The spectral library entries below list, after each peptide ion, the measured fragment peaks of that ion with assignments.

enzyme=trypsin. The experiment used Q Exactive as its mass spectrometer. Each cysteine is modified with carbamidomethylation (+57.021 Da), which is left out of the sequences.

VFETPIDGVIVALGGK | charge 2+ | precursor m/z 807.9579
(120.081,50.6) (immonium F); (129.102,4.1) (y1-H2O+)
(136.076,9.4); (175.119,9.5)
(183.149,11.9) (int. PI-CO); (185.092,4.4)
(187.144,8.9); (201.123,5.3) (int. ID-CO)
(203.104,3.1); (204.135,2.8) (y2+)
(211.144,5.7) (int. PI); (213.087,13.4)
(215.140,2.9); (219.129,3.1)
(219.149,79.5) (a2+); (229.117,3.1) (int. ID)
(231.095,6.8); (231.114,11.4)
(247.144,65.0) (b2+); (249.124,43.8) (int. FE-CO)
(259.107,11.8) (int. FE-H2O); (261.156,21.1) (y3+)
(277.118,46.6) (int. FE); (326.171,12.1) (int. PID)
(328.224,2.6); (348.193,3.6) (a3+)
(358.177,4.1) (b3-H2O+); (358.479,2.6)
(360.154,3.2) (int. FET-H2O); (374.241,3.9) (y4+)
(376.187,30.4) (b3+); (378.164,18.0) (int. FET)
(409.388,2.8); (415.200,3.0)
(431.232,2.8); (432.215,9.4)
(445.277,14.1) (y5+); (446.287,2.9)
(477.235,11.5) (b4+); (482.262,5.4) (int. PIDGV)
(529.242,2.9); (544.347,15.7) (y6+)
(569.843,21.7) (y12++); (585.360,3.9)
(595.346,8.9) (int. PIDGVI); (620.378,7.0)
(657.429,14.7) (y7+); (694.413,5.2)
(706.905,4.5); (765.446,10.3)
(799.457,4.1); (813.517,15.4) (y9+)
(856.492,14.7); (928.542,26.2) (y10+)
(938.025,4.1); (967.041,9.8)
(995.051,16.8); (1023.562,49.3)
(1041.626,4.0) (y11+); (1073.104,16.8)
(1073.593,33.8); (1138.685,100.0) (y12+)
(1239.738,13.4) (y13+); (1368.768,13.9) (y14+)
P(correct): 99%

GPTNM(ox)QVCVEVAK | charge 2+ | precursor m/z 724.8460
(155.082,60.0) (b2+); (171.113,8.9) (int. VA)
(189.652,9.1); (201.124,16.8) (y2-NH3+)
(211.108,11.5) (int. VE-H2O); (218.150,92.6) (y2+)
(228.134,15.7) (a3+); (229.119,9.4) (int. VE)
(238.120,34.3) (b3-H2O+); (256.130,13.8) (b3+)
(260.107,15.9) (int. VC); (317.219,55.6) (y3+)
(325.151,10.7); (370.172,11.3) (b4+)
(389.153,14.3) (int. CVE); (425.216,12.1)
(436.183,11.0); (446.262,39.8) (y4+)
(453.207,12.3) (b5-CH4SO+); (488.221,13.7) (int. VCVE)
(705.363,100.0) (y6+); (716.342,13.1) (precursor-NH3++)
(804.425,41.0) (y7+); (915.464,14.5) (y8-NH3+)
(932.492,43.1) (y8+); (1079.527,43.4) (y9+)
(1194.569,16.5)
P(correct): 99%

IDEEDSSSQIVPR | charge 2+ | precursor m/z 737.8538
(175.119,16.0) (y1+); (217.082,18.0) (int. DE-CO)
(229.119,44.4) (b2+); (245.077,27.6) (int. DE)
(272.172,100.0) (y2+); (278.121,11.8)
(371.241,54.2) (y3+); (700.417,15.5)
(786.444,43.1) (y7+); (873.488,22.9) (y8+)
(988.508,53.3) (y9+); (1117.555,47.5) (y10+)
(1362.618,23.6)
P(correct): 99%

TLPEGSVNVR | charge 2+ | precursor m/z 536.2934
(84.045,9.5) (immonium E-H2O); (84.081,2.5)
(86.097,23.9) (immonium L/I); (92.277,10.0)
(101.071,14.0); (102.055,4.2) (immonium E)
(104.053,2.8); (120.081,3.8)
(129.102,3.7); (147.112,2.8)
(167.056,2.9); (175.119,16.3) (y1+)
(187.144,100.0) (a2+); (199.107,28.7) (int. PE-CO)
(211.119,2.9); (215.138,20.9) (b2+)
(227.102,32.2) (int. PE); (239.112,2.8)
(240.098,5.1); (241.081,3.7)
(244.165,9.8); (257.124,3.8)
(259.090,2.9); (284.123,2.7) (int. PEG)
(299.061,11.2); (357.699,3.5)
(388.229,3.6) (y3+); (420.225,3.3) (y8-H2O++)
(420.715,3.2) (y8-NH3++); (429.227,82.9) (y8++)
(487.297,3.0) (y4+); (504.265,2.9)
(526.290,3.8); (631.351,54.6) (y6+)
(631.444,3.9); (667.413,3.3)
(713.393,9.4); (714.397,18.2)
(760.394,35.6) (y7+); (813.459,2.9)
(857.445,51.7) (y8+)
P(correct): 99%

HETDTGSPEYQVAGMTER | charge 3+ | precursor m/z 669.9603
(169.097,7.5); (175.119,28.1) (y1+)
(199.108,8.0) (int. PE-CO); (214.118,13.6)
(227.103,37.7) (int. PE); (228.135,8.0) (int. QV)
(246.127,35.9); (267.109,13.1) (b2+)
(289.161,9.8); (292.131,16.3) (int. YQ)
(294.182,11.4); (536.253,10.1) (y4+)
(537.264,10.1); (593.272,42.5) (y5+)
(624.296,30.3); (664.307,100.0) (y6+)
(666.307,10.6); (710.277,11.2) (b7-H2O+)
(723.364,26.5); (728.284,42.6) (b7+)
(763.376,42.0) (y7+); (954.382,61.9) (b9+)
(1054.496,12.1) (y9+); (1068.444,12.5)
(1070.789,10.6); (1117.446,15.1) (b10+)
(1124.558,16.0); (1997.930,12.3)
P(correct): 99%